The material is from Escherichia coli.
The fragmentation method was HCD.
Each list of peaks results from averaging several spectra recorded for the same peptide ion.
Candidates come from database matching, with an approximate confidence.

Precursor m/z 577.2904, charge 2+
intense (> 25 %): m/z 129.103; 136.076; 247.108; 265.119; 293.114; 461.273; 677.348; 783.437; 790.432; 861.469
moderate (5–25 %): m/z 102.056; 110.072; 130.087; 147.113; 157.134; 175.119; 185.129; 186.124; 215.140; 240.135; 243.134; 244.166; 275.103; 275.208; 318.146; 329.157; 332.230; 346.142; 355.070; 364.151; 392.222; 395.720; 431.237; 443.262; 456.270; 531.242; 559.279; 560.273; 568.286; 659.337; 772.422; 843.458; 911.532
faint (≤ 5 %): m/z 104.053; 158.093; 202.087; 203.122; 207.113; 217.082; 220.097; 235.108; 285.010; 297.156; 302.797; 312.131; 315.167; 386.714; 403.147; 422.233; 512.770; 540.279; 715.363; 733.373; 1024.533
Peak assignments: 147.113 y1 +K, 275.208 y2 +K, 332.230 y3 +G, 461.273 y4 +E, 677.348 y6 +TD, 790.432 y7 +L, 395.720 y7++, 861.469 y8 +A, 431.237 y8++, 1024.533 y9 +Y, 512.770 y9++, 293.114 b2 +EY, 364.151 b3 +A, 129.103 y1-H2O, 130.087 y1-NH3, 443.262 y4-H2O, 559.279 y5-NH3, 659.337 y6-H2O, 772.422 y7-H2O, 386.714 y7-H2O++, 843.458 y8-H2O, 422.233 y8-H2O++, 275.103 b2-H2O, 346.142 b3-H2O, 560.273 b5-H2O, 102.056 a1, 265.119 a2, 568.286 parent-H2O++, 157.134 internal AL-CO, 185.129 internal AL, 186.124 internal GK, 207.113 internal YA-CO, 215.140 internal LT, 217.082 internal TD, 235.108 internal YA, 297.156 internal EGK-H2O, 315.167 internal EGK, 403.147 internal TDEG, 136.076 immonium Y
Match: EYALTDEGKK
Confidence: 0.99
Runners-up: none close
PTMs: none; Elemental formula: C50H80N12O19; Matched intensity: 77%; Bond coverage: 8 of 9; Order taken from the database: T5-D6